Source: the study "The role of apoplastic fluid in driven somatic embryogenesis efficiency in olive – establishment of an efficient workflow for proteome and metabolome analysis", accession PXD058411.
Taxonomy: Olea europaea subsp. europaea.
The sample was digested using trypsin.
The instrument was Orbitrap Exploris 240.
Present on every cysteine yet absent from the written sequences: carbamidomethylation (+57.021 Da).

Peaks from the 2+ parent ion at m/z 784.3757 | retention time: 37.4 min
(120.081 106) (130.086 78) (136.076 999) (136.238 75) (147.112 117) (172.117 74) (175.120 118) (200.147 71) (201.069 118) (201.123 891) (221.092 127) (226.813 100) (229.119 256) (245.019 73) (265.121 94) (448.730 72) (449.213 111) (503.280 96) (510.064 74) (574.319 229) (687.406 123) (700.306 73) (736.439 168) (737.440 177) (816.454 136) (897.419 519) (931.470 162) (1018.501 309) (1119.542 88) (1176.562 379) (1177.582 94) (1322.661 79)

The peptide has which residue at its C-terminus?
It is lysine (K).

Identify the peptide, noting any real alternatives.
DIYGTSDELAQEVK (99%)

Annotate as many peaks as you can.
y1-17 (130.086) | imm(Y) (136.076) | y1 (147.112) | a2 (201.123) | YG internal (221.092) | b2 (229.119) | y4 (503.280) | y5 (574.319) | y6 (687.406) | y7 (816.454) | y8 (931.470) | y9 (1018.501) | y10 (1119.542) | y11 (1176.562)

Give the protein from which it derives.
glycerophosphodiester phosphodiesterase (OLEA9_A104488, A0A8S0VPB1), residues 560 to 573.

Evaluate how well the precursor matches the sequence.
The theoretical value, m/z 784.3779, yields a relative error of -2.9 ppm.

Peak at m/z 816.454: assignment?
Ion: y7. m/z: 816.454. Corresponds to the last 7 residues (ELAQEVK), charge 1+.